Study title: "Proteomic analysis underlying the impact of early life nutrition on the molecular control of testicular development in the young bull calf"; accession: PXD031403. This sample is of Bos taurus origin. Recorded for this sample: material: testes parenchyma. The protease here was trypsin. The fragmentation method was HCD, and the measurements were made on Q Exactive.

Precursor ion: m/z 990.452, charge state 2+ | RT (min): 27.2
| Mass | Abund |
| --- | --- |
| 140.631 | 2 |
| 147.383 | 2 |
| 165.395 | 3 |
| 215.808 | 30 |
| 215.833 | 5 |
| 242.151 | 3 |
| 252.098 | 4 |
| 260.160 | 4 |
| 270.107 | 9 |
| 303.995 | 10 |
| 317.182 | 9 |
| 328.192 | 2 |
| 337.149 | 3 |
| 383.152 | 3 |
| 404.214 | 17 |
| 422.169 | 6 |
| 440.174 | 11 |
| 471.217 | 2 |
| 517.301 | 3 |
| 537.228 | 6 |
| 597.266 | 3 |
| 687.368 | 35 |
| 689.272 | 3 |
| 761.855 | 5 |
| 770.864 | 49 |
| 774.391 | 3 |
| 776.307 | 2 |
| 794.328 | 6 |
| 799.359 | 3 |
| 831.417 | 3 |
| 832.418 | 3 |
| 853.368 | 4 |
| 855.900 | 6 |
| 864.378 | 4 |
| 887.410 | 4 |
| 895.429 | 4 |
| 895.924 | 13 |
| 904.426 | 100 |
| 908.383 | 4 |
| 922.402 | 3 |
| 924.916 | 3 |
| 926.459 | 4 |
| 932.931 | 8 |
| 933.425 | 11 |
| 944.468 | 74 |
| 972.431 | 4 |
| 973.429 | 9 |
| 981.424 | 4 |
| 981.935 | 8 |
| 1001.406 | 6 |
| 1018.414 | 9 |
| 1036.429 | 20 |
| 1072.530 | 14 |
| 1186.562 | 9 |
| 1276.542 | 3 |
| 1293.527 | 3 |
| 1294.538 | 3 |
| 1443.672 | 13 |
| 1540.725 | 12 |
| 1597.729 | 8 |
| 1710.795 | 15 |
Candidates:
  DGPP[Oxidation]GPP[Oxidation]GSNGAP[Oxidation]GSP[Oxidation]GISGP[Oxidation]K	75%
  other	25%
Neutral mass: 1978.889 Da
Fragment ions: {"y2 +P[Oxidation]K": 260.160, "y3 +G": 317.182, "y4 +S": 404.214, "y5 +I": 517.301, "y7 +P[Oxidation]G": 687.368, "y8 +S": 774.391, "y9 +G": 831.417, "y10 +P[Oxidation]": 944.468, "y12 +GA": 1072.530, "y13 +N": 1186.562, "y16 +P[Oxidation]GS": 1443.672, "y17 +P": 1540.725, "y17^2": 770.864, "y18 +G": 1597.729, "y19 +P[Oxidation]": 1710.795, "y19^2": 855.900, "y20^2 +P": 904.426, "y21^2 +G": 932.931, "b3 +DGP": 270.107, "b4 +P[Oxidation]": 383.152, "b5 +G": 440.174, "b6 +P": 537.228, "b9 +P[Oxidation]GS": 794.328, "b10 +N": 908.383, "b12 +GA": 1036.429, "b15 +P[Oxidation]GS": 1293.527, "y2-18": 242.151, "y10-18": 926.459, "y17-18^2": 761.855, "y20-18^2": 895.429, "y20-17^2": 895.924, "b3-18": 252.098, "b5-18": 422.169, "b9-18": 776.307, "b12-18": 1018.414, "p-17^2": 981.935, "y9 iso1": 832.418, "y21^2 iso1": 933.425, "b15 iso1": 1294.538}